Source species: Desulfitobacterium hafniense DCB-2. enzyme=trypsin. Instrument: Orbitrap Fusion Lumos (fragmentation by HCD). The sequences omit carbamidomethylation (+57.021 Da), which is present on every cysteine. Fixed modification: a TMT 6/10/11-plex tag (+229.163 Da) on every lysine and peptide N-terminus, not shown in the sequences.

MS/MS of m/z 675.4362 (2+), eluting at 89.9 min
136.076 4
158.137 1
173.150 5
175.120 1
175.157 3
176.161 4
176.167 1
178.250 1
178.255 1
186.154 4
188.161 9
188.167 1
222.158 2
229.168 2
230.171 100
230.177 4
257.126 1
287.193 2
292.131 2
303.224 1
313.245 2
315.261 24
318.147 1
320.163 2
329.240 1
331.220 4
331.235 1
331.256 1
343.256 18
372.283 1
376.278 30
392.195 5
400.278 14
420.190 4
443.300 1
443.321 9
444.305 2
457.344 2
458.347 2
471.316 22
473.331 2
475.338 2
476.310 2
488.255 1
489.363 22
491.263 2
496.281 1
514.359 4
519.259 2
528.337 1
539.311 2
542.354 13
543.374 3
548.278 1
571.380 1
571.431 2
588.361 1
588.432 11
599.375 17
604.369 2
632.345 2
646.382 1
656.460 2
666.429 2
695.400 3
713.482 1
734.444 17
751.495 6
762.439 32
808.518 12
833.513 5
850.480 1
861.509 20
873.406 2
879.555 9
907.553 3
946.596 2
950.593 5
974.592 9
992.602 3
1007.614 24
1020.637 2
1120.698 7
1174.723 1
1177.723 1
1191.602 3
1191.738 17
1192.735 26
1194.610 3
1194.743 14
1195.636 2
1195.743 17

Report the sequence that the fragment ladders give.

The precursor appears at m/z 675.4362 with charge 2+; its neutral mass is 1348.858 Da.

y series read C-terminus first; origin at water plus a proton (19.018):
y1 376.278: +357.260 = K(+229.16)
y2 489.363: +113.085 = L/I
y3 588.432: +99.069 = V
y4 751.495: +163.063 = Y
y5 808.518: +57.023 = G
y6 879.555: +71.037 = A
y7 950.593: +71.038 = A
y8 1007.614: +57.021 = G
Between the last y ion and the whole peptide (MH+): 342.25 = L/I with the terminal +229.16

The b ladder begins at 1.007 (a proton) and is read from the N-terminus:
b1 343.256: +342.249 = L/I with the terminal +229.16
b2 400.278: +57.022 = G
b3 471.316: +71.038 = A
b4 542.354: +71.038 = A
b5 599.375: +57.021 = G
b6 762.439: +163.064 = Y
b7 861.509: +99.070 = V
b8 974.592: +113.083 = L/I
Beyond the last b ion, up to the whole peptide (MH+, less water): 357.26 = K(+229.16)

Spectrum assigned to IGAAGYVLK (calc. 1348.848 Da). Note that the steps do not separate L from I.

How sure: secure
Assigned peaks:
mz,ion
376.278,y1
489.363,y2
588.432,y3
751.495,y4
808.518,y5
879.555,y6
950.593,y7
1007.614,y8
343.256,b1
400.278,b2
471.316,b3
542.354,b4
599.375,b5
762.439,b6
861.509,b7
974.592,b8
315.261,a1
372.283,a2
443.321,a3
514.359,a4
571.380,a5
734.444,a6
833.513,a7
946.596,a8
666.429,parent-H2O++
257.126,GAAG internal
292.131,AGY internal
320.163,GYV internal
136.076,imm Y
230.171,tag ion